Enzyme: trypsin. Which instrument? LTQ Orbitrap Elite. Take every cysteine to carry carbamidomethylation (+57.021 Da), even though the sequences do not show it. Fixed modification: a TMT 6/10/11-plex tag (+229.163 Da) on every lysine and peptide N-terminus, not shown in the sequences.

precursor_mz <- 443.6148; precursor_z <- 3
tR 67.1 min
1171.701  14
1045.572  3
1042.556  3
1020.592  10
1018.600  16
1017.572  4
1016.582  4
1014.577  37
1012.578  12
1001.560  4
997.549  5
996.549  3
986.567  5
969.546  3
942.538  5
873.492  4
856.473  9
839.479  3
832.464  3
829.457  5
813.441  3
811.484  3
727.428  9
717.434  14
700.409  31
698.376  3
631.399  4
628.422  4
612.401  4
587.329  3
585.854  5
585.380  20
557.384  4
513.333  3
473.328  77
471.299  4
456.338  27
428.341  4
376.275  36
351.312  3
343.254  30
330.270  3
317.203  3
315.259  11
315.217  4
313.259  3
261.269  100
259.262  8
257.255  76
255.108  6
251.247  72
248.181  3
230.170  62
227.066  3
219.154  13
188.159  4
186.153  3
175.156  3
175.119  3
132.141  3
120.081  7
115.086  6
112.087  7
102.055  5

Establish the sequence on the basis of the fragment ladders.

Charge 3+ and m/z 443.6148 put the neutral mass of the precursor at 1327.823 Da.

y ions read from the C-terminal end; the starting point is water plus a proton (19.018):
y1 376.275: +357.257 = K(+229.16)
y2 473.328: +97.053 = P
y ion 873.492: +400.164 = a gap, not read here
Spacing between the final y ion and MH+: 455.34 = maybe L/I + L/I, after taking off the terminal +229.16

b ladder (N-terminus first), start = proton (1.007):
b1 343.254: +342.247 = L/I with the terminal +229.16
b2 456.338: +113.084 = L/I
b3 585.380: +129.042 = E
b4 700.409: +115.029 = D
Difference between MH+ less water and the last b ion: 610.41 = a gap, not read here

Across the two ladders, b 700.409 to the complement of y 473.328: 156.10 = R

Peptide matched to the spectrum: LIEDRPK, computed mass 1327.823 Da. The masses do not tell L from I, so that choice is not read from the ladders.

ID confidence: near certain
Marked peaks:
376.275  y1
473.328  y2
315.217  y3++
873.492  y5
343.254  b1
456.338  b2
585.380  b3
700.409  b4
612.401  y3-NH3
727.428  y4-NH3
856.473  y5-NH3
839.479  b5-NH3
315.259  a1
428.341  a2
557.384  a3
102.055  imm E
112.087  imm R-NH3
230.170  tag ion